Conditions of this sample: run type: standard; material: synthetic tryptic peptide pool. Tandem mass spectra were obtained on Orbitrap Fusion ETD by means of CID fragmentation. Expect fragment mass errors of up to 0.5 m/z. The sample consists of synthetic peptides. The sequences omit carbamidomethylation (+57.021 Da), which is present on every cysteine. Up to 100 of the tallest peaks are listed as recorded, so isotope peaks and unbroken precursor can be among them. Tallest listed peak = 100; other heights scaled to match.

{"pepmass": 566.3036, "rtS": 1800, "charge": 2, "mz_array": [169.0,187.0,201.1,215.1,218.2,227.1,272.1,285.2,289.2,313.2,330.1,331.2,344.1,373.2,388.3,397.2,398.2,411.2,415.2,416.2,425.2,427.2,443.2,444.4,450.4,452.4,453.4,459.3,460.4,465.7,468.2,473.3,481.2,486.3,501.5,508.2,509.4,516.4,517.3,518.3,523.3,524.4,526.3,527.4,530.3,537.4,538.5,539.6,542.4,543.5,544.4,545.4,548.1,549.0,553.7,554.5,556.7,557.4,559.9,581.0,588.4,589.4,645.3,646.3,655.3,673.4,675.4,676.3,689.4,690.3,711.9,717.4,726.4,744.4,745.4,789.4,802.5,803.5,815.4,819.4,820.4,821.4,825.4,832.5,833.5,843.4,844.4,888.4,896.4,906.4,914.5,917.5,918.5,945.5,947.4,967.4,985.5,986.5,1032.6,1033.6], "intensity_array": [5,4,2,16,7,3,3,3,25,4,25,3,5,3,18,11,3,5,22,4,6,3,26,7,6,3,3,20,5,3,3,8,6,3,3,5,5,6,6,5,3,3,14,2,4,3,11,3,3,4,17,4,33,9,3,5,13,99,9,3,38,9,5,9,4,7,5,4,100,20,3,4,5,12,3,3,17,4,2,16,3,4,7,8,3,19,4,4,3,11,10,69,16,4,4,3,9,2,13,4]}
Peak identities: 689.4 -> y7; 557.4 -> prec-H2O++; 917.5 -> y9; 588.4 -> y6; 443.2 -> b4; 330.1 -> b3; 289.2 -> y3; 415.2 -> a4; 690.3 -> y7 isotope; 459.3 -> y5; 843.4 -> b8; 388.3 -> y4; 544.4 -> b5; 802.5 -> y8; 918.5 -> y9 isotope; 215.1 -> b2; 526.3 -> b5-H2O; 1032.6 -> y10; 744.4 -> b7; 914.5 -> b9; 589.4 -> y6 isotope; 985.5 -> b10; 825.4 -> b8-H2O; 444.4 -> b4 isotope; 218.2 -> y2; 673.4 -> b6; 425.2 -> b4-H2O; 460.4 -> y5 isotope; 645.3 -> a6; 803.5 -> y8 isotope; 187.0 -> a2; 1033.6 -> y10 isotope; 545.4 -> b5 isotope; 844.4 -> b8 isotope; 655.3 -> b6-H2O; 967.4 -> b10-H2O; 272.1 -> y3-NH3; 896.4 -> b9-H2O; 745.4 -> b7 isotope; 815.4 -> a8; 986.5 -> b10 isotope; 527.4 -> b5-H2O isotope
Peptide matches:
1. VDDLTEAVAAK (99%)
Precursor mass error: +9.5 ppm | Intensity explained: 69% | Bond coverage: 10 of 10 | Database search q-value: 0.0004 | Measured neutral mass: 1130.593 Da | Residues the ladder does not order: none